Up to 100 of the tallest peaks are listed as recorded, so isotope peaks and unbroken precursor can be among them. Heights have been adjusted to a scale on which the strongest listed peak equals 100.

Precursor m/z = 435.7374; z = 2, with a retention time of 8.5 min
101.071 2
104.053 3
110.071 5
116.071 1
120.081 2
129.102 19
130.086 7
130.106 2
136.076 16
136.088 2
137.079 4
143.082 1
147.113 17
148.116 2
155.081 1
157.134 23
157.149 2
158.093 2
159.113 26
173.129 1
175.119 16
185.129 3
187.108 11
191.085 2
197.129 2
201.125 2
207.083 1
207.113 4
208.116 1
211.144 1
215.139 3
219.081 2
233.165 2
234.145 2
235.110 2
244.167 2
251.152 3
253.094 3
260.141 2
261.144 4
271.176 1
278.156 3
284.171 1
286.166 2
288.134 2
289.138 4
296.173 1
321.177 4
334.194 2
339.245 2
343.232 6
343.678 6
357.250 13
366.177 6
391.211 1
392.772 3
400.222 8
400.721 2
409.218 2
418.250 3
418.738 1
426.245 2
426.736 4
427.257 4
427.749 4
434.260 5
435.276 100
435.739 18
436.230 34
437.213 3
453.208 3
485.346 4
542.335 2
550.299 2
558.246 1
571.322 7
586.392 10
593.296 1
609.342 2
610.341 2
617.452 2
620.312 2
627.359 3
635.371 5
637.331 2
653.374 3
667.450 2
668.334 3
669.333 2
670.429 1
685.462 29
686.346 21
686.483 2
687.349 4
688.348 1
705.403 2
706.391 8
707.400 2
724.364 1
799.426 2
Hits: {"AIDHLSSK": "99%"}
Precursor mass error: -0.5 ppm
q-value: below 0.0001
Protein match: Translation initiation factor IF-2 (infB, F0RCH9)
Order not shown by the fragments: H4-L5
Labelled peaks: 157.13 = a2 | 686.35 = y6 | 129.10 = y1-H2O | 435.74 = p++ | 147.11 = y1 | 400.22 = y7++ | 130.09 = y1-NH3 | 571.32 = y5 | 366.18 = int. IDH | 343.68 = y6++ | 110.07 = imm. H | 687.35 = y6 iso1 | 321.18 = y3 | 426.74 = p-H2O++ | 668.33 = y6-H2O | 185.13 = b2 | 453.21 = int. DHLS | 669.33 = y6-H2O iso1 | 234.15 = y2 | 799.43 = y7 | 400.72 = y7++ iso1 | 637.33 = b6 | 130.11 = y1-H2O iso1 | 550.30 = b5 | 148.12 = y1 iso1 | 286.17 = y5++ | 724.36 = b7 | 391.21 = y7-H2O++ | 688.35 = y6 iso2
Apparently also in the isolation window: SVVTKPIK (2+, m/z 436.29): 187.11 = b2 | 357.25 = y3 | 485.35 = y4 | 586.39 = y5 | 685.46 = y6

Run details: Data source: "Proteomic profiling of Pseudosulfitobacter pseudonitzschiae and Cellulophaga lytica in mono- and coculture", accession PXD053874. Species in the dataset: Cellulophaga lytica and Pseudosulfitobacter pseudonitzschiae. Conditions of this sample: material: cells from agar colonies; medium: RMAR agar (1.2% agar). Proteins were subjected to digestion with trypsin. The peptide ions were fragmented by HCD; the mass spectrometer was Orbitrap Exploris 480.